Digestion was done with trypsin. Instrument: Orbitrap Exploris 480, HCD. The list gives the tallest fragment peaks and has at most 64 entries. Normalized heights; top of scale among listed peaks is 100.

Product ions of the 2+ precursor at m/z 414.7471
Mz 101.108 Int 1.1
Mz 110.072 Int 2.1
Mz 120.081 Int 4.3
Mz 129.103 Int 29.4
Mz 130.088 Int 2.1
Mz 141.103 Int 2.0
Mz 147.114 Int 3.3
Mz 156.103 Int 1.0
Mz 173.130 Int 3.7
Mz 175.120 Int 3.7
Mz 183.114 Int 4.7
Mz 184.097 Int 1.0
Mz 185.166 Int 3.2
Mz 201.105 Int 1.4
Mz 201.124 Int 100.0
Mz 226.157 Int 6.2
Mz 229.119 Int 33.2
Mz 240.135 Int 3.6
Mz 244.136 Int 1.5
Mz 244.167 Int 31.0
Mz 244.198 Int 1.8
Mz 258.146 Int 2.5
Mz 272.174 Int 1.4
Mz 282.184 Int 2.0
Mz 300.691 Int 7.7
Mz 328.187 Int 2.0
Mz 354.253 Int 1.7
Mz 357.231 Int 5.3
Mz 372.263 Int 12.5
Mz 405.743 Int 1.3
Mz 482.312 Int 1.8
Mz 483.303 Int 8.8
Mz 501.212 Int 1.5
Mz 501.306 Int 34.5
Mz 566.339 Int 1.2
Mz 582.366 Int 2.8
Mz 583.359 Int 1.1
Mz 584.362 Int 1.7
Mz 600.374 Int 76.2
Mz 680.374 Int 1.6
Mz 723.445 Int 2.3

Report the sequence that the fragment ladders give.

With m/z 414.7471 and charge 2+, the precursor has a neutral mass of 827.480 Da.

From a start of water plus a proton (19.018), the y ions read from the C-terminal end:
y1 147.114: +128.096 = K
y2 244.167: +97.053 = P
y3 372.263: +128.096 = K
y4 501.306: +129.043 = E
y5 600.374: +99.068 = V
End of the y ladder to MH+: 228.11 = a gap that may be D + L/I, or E + V, or M + P (this step gives no order)

b ladder from the N-terminus, baseline proton = 1.007:
b2 229.119: +228.112 = a gap that may be D + L/I, or E + V, or M + P (this step gives no order)
b3 328.187: +99.068 = V

Combined: <228.112>VEKPK. These steps give only the mass of each gap.

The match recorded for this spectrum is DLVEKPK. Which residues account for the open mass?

DL weighs 228.111, for the gap of 228.112.
Calculated mass 827.475 Da; observed 827.480 Da.

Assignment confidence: 99%
What each peak is:
147.114 → y1+
244.167 → y2+
372.263 → y3+
501.306 → y4+
600.374 → y5+
300.691 → y5++
357.231 → y6++
229.119 → b2+
328.187 → b3+
129.103 → y1-H2O+
130.088 → y1-NH3+
226.157 → y2-H2O+
354.253 → y3-H2O+
582.366 → y5-H2O+
201.124 → a2+
405.743 → precursor-H2O++
240.135 → internal EK-H2O
258.146 → internal EK
101.108 → immonium K